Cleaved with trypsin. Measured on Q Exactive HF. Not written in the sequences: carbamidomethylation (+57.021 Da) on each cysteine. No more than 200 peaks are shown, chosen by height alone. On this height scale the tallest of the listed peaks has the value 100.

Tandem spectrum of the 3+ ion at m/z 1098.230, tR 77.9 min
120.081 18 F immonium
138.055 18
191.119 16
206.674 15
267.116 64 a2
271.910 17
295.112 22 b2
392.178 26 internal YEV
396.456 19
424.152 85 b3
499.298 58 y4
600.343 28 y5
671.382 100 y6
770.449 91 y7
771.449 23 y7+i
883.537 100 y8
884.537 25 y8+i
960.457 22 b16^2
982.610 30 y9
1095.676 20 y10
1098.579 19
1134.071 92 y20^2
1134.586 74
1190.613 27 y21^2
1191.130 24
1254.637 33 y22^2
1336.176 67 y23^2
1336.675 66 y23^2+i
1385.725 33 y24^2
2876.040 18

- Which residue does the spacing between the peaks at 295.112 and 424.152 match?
  Delta = 129.040; match: glutamate (E) (residue mass 129.043).

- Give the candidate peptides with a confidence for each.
  1. MYEVVYQIGTETRSDFYDIVLVATPLNR	fairly high, 90%

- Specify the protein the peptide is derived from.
  Prenylcysteine oxidase 1 (PCYOX1, Q9UHG3), residues 292 to 319.